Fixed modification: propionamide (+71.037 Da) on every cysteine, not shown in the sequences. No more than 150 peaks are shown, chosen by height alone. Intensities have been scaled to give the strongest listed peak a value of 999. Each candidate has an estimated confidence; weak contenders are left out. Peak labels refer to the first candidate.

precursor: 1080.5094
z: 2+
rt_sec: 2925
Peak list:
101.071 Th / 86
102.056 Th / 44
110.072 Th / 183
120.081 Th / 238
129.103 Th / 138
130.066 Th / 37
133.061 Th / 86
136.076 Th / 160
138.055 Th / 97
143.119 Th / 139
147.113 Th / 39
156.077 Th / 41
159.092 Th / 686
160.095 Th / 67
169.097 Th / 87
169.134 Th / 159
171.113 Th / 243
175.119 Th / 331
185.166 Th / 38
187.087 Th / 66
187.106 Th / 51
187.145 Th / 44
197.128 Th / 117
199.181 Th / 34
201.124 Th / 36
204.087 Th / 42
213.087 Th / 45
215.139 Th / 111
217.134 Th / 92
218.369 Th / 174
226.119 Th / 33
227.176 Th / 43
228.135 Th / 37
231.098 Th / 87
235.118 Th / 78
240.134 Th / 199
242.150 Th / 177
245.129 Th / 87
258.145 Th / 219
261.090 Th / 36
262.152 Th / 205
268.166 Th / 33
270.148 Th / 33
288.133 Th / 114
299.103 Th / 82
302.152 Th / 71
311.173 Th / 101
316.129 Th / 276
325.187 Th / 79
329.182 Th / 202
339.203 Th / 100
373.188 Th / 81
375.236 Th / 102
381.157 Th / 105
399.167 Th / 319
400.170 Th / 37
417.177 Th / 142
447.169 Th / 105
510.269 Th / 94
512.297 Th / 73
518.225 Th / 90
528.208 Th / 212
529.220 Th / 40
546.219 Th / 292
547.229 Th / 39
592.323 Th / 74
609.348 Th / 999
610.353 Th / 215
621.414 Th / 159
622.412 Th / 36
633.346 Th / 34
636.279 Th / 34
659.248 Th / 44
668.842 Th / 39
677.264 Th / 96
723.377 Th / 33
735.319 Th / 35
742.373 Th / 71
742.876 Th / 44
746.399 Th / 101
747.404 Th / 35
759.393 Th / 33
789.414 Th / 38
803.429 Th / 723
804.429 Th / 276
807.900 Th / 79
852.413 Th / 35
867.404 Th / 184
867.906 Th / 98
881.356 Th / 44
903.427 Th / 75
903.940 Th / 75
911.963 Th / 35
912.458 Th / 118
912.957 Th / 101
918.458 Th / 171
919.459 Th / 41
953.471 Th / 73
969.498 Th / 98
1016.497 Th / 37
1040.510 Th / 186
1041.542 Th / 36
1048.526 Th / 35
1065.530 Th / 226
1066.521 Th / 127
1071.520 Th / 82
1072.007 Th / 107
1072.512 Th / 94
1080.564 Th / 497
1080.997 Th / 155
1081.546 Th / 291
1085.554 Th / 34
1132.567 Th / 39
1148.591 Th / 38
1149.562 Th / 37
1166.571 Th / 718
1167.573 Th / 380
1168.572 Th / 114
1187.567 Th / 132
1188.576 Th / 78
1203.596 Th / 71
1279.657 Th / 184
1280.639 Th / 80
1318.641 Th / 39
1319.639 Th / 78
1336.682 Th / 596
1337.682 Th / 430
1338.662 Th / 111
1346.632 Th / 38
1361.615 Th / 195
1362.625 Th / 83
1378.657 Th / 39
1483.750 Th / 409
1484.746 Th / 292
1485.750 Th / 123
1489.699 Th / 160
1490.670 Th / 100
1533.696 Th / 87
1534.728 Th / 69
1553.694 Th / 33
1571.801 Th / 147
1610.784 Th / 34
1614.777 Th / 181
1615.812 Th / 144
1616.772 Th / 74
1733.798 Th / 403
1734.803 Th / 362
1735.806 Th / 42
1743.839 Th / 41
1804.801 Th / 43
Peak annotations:
y1+ 175.12
y2+ 262.15
y3+ 375.24
y4+ 512.30
y5+ 609.35
y6+ 746.40
y7+ 803.43
y8+ 918.46
y9+ 1065.53
y10+ 1166.57
y11+ 1279.66
y12+ 1336.68
y12++ 668.84
y13+ 1483.75
y13++ 742.37
y14+ 1614.78
y14++ 807.90
y15+ 1743.84
b2+ 231.10
b3+ 417.18
b4+ 546.22
b5+ 677.26
b7+ 881.36
y2-NH3+ 245.13
y5-NH3+ 592.32
y10-NH3+ 1149.56
y12-NH3+ 1319.64
b2-H2O+ 213.09
b3-H2O+ 399.17
b4-H2O+ 528.21
b5-H2O+ 659.25
a1+ 102.06
a4+ 518.23
prec-NH3++ 1072.01
int. GI-CO 143.12
int. GI 171.11
int. IT-CO 187.15
int. IT-H2O 197.13
int. LS 201.12
int. IT 215.14
int. HP 235.12
int. EM 261.09
int. TW 288.13
int. WE 316.13
int. WEM 447.17
imm(H) 110.07
imm(F) 120.08
imm(W) 159.09
imm(W) isotope 160.10
b3-H2O+ isotope 400.17
y5+ isotope 610.35
y13++ isotope 742.88
y6+ isotope 747.40
y7+ isotope 804.43
y8+ isotope 919.46
prec-NH3++ isotope 1072.51
y10+ isotope 1167.57
y10+ 2nd isotope 1168.57
y12+ isotope 1337.68
y13+ isotope 1484.75
y13+ 2nd isotope 1485.75
Hits:
  ETWEMFGITFDGHPHLSR - 0.99
Elemental formula: C98H138N26O28S
Share of listed intensity explained: 57%
Order taken from the database: E1-T2

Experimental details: Digestion of the proteins employed trypsin. The instrument in this experiment was Q Exactive.